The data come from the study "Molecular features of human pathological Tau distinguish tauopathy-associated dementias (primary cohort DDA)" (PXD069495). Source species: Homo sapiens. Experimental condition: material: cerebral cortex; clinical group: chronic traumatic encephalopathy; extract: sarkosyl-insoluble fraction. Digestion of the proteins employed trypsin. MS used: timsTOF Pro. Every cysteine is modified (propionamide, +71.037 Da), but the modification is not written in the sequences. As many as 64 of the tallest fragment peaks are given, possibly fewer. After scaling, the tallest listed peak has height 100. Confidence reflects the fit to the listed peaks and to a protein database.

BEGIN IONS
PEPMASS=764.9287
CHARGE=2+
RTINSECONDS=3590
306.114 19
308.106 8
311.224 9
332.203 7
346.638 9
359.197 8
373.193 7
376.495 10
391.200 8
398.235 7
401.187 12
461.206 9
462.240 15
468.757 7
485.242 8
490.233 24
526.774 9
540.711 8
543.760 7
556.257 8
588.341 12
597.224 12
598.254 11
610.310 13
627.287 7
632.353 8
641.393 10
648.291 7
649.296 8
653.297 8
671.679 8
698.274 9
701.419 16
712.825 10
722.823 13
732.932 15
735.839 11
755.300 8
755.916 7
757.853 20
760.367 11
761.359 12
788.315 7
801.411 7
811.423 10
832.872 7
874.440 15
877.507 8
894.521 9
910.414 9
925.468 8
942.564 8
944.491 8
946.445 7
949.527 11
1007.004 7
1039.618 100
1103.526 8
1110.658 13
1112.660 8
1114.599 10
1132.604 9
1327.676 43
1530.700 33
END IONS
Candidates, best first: {"IASM[Oxidation]APGALLLEAQK": "90%"}
PTMs: oxidation on M4 | Chemical formula: C67H117N17O21S | Theoretical neutral mass: 1527.8331 Da | Matched intensity: 31% | Protein's organism: Homo sapiens | Precursor neutral mass: 1527.843 Da
Fragment ions: 1039.618: y10 | 490.233: b5 | 306.114: int(ASM[Oxidation]) | 701.419: y6 | 462.240: a5 | 732.932: precursor-64(2+) | 1110.658: y11 | 401.187: b4-18 | 588.341: y5 | 942.564: y9 | 755.916: precursor-18(2+)